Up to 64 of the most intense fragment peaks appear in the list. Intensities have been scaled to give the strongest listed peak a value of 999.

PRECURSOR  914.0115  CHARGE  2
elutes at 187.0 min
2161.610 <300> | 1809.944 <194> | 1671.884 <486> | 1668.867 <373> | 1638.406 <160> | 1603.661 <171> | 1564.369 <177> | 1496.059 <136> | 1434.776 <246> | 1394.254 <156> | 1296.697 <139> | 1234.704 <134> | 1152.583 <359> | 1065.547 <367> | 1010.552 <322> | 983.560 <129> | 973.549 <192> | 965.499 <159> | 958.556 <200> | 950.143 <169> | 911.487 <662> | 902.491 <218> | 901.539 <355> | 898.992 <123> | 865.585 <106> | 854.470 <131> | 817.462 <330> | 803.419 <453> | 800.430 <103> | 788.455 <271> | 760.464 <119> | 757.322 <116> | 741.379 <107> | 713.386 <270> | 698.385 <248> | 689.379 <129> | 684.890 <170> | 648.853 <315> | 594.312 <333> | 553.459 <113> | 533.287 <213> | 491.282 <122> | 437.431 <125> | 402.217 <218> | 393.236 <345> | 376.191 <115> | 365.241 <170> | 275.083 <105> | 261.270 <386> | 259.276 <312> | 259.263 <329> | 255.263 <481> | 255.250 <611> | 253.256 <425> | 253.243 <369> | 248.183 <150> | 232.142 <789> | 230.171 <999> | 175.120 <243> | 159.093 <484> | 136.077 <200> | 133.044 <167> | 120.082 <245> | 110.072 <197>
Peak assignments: 120.082 = immonium F, 136.077 = immonium Y, 175.120 = y1, 230.171 = whole tag, 232.142 = y2, 365.241 = a1, 376.191 = internal FLN[+0.9840], 393.236 = b1, 594.312 = b3, 713.386 = a4, 741.379 = b4, 800.430 = y7-NH3, 817.462 = y7, 854.470 = b5, 911.487 = b6, 973.549 = y9, 1010.552 = b7, 1434.776 = y13
Proposed peptide: [+229.1629]-YSNFLGVPIFLN[+0.9840]GR
Conf.: 95%
Chemical formula: C84[13C]4H132N19[15N]O22; Intensity explained: 34%; Residues the ladder does not order: S2-N3, P8-N12

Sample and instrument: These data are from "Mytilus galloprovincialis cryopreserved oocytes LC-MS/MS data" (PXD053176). Material from Mytilus galloprovincialis was analysed. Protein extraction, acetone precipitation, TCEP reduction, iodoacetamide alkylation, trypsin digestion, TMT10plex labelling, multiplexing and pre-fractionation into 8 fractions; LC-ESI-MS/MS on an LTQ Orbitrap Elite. Conditions of this sample: material: oocytes; multiplexed conditions: seawater control, DMSO 1.5 M, ethylene glycol 1.5 M, each cryoprotectant with flash freezing or monitored slow freezing; fraction: 8. Proteolysis: trypsin. Spectra were acquired on LTQ Orbitrap Elite.